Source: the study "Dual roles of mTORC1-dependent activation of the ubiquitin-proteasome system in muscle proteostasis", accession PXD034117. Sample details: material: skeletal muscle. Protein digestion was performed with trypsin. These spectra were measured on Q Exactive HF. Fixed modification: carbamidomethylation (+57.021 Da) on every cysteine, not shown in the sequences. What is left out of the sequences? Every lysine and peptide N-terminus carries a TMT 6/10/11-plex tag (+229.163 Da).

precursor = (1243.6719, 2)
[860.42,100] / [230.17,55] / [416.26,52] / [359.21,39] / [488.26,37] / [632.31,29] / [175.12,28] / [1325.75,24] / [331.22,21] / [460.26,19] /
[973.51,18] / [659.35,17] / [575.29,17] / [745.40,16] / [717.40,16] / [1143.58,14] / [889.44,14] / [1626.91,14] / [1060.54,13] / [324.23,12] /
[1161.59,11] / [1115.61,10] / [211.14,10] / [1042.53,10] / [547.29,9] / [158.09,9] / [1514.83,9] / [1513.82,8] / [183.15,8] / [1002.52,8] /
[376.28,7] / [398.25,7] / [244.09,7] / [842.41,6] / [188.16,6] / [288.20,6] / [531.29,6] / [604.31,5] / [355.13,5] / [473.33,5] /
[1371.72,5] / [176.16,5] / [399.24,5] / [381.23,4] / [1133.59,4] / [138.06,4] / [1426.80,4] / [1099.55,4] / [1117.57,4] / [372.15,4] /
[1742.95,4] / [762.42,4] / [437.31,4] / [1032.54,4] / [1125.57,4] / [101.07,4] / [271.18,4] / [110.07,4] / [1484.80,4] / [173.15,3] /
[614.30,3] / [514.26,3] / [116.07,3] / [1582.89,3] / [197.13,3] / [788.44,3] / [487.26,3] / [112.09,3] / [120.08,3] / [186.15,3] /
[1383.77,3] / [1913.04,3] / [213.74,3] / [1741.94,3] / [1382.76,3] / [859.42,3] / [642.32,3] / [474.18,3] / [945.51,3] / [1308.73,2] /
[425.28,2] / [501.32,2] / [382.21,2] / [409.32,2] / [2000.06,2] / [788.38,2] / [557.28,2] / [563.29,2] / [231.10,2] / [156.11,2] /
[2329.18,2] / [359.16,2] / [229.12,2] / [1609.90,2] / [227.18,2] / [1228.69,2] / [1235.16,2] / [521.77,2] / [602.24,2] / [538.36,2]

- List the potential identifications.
  EESGLDLSTPILITEQDQIR
How sure: 99%

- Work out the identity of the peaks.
  101.07 Imm-Q
112.09 Imm-R-NH3
158.09 y(1)-NH3
175.12 y(1)
183.15 internal-PI-CO
211.14 internal-PI
227.18 internal-IL
229.12 internal-LD
230.17 intact tag
231.10 internal-TE
244.09 internal-QD
271.18 y(2)-NH3
288.20 y(2)
324.23 internal-PIL
331.22 a(1)
359.16 internal-TEQ
359.21 b(1)
372.15 internal-QDQ
398.25 y(3)-H2O
399.24 y(3)-NH3
416.26 y(3)
425.28 internal-TPIL
437.31 internal-PILI
460.26 a(2)
474.18 internal-TEQD
488.26 b(2)
514.26 y(4)-NH3
531.29 y(4)
538.36 internal-PILIT
547.29 a(3)
557.28 b(3)-H2O
575.29 b(3)
604.31 a(4)
614.30 b(4)-H2O
632.31 b(4)
642.32 y(5)-NH3
659.35 y(5)
717.40 a(5)
745.40 b(5)
788.38 y(6)
842.41 b(6)-H2O
860.42 b(6)
889.44 y(7)
945.51 a(7)
973.51 b(7)
1002.52 y(8)
1032.54 a(8)
1042.53 b(8)-H2O
1060.54 b(8)
1115.61 y(9)
1133.59 a(9)
1143.58 b(9)-H2O
1161.59 b(9)
1228.69 y(10)
1235.16 prec-NH3++
1308.73 y(11)-NH3
1325.75 y(11)
1371.72 b(11)
1426.80 y(12)
1484.80 b(12)
1513.82 y(13)
1514.83 y(13) M+1
1609.90 y(14)-NH3
1626.91 y(14)
1741.94 y(15)
1742.95 y(15) M+1

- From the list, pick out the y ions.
  y1, y2, y3, y4, y5, y6, y7, y8, y9, y10, y11, y12, y13, y14 and y15.

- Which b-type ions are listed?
  b1, b2, b3, b4, b5, b6, b7, b8, b9, b11 and b12.

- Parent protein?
  PGC-1 and ERR-induced regulator in muscle protein 1 (Perm1, Q149B8), residues 245 to 264.

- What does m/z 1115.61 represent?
  m/z: 1115.61 | Ion: y(9) | Description: the last 9 residues (LITEQDQIR), charge 1+